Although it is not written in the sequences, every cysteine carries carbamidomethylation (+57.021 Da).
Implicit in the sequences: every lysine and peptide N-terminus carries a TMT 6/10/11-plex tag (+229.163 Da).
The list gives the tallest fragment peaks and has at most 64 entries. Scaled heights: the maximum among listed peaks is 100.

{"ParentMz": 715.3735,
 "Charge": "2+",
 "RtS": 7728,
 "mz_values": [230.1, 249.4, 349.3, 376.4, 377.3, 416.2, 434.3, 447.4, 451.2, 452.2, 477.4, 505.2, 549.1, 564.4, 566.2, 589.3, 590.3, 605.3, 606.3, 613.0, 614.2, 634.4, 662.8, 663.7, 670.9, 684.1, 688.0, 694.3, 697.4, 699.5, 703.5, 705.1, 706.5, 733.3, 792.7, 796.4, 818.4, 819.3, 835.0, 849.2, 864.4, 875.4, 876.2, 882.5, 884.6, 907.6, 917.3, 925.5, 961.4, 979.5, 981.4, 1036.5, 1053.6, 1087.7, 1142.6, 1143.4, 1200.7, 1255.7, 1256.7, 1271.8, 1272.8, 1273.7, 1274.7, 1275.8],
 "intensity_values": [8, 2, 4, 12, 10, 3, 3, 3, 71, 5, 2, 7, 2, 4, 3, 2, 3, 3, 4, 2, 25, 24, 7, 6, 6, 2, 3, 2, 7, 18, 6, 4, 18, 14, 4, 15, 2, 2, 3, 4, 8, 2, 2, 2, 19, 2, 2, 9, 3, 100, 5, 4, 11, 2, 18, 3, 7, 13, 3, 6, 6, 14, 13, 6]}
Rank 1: FQEVMDYLR
Reliability: 99%
Close rivals: nothing close
Modified residues: only the fixed ones
Formula: C62[13C]4H101N14[15N]O18S
Calculated monoisotopic mass: 1428.7274 Da
Precursor mass error: +3.5 ppm
Bond coverage: 8 of 8
Protein match: Protein farnesyltransferase/geranylgeranyltransferase type-1 subunit alpha (PAPYR_7841, A0ABQ8UEK9)
Taxon: Paratrimastix pyriformis
Stretches of unproven order: none
Identified fragments: 451.2 is y3, 566.2 is y4, 697.4 is y5, 796.4 is y6, 925.5 is y7, 1053.6 is y8, 505.2 is b2, 634.4 is b3, 733.3 is b4, 864.4 is b5, 979.5 is b6, 1142.6 is b7, 1255.7 is b8, 434.3 is y3-NH3, 907.6 is y7-H2O, 1036.5 is y8-NH3, 961.4 is b6-H2O, 477.4 is a2, 606.3 is a3, 706.5 is parent-H2O²⁺, 452.2 is y3 isotope, 1256.7 is b8 isotope

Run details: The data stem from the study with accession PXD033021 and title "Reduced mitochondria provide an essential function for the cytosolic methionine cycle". Material from Paratrimastix pyriformis was analysed. Conditions of this sample: material: cells; tmt channels: differential centrifugation subcellular fractions (LOPIT). Digestion protease: trypsin. MS2 spectra: CID, acquired on Orbitrap Fusion. Low-resolution MS/MS; allow 0.5 m/z on fragment masses.